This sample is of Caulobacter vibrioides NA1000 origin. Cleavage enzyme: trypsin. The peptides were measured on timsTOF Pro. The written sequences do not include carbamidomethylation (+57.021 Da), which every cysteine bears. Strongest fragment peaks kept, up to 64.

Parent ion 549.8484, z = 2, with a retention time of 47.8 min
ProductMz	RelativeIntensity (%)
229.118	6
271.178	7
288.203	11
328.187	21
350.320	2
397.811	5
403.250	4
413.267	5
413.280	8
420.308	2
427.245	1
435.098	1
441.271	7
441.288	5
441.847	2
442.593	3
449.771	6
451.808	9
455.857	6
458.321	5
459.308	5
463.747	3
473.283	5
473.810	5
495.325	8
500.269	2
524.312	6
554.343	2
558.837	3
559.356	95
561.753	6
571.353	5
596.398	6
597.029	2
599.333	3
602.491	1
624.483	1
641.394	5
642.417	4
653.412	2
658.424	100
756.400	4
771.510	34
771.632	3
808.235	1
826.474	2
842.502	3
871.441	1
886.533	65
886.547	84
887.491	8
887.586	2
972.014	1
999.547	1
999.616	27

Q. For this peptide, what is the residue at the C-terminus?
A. Arginine, written R.

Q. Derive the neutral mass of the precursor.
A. With 1.00728 as the proton mass, (m/z − 1.00728) × 2 = 1097.682 Da.

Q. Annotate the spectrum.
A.
LD internal 229.118
y2-NH3 271.178
y2 288.203
b3 328.187
b4 441.271
y5 559.356
b6 641.394
y6 658.424
y7 771.510
y8 886.533
y9 999.616

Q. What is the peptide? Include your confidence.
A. VLDIVTAVIR (firm, 99%)

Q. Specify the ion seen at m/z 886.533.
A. m/z 886.533: y8, the last 8 residues (DIVTAVIR), charge 1+.

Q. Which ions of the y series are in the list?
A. y2, y5, y6, y7, y8 and y9.

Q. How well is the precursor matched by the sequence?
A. The theoretical value, m/z 549.8477, yields a relative error of +1.3 ppm.

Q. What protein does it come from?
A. Phosphohydrolase, MutT/nudix family (CCNA_01408, A0A0H3C7V2), residues 4 to 13.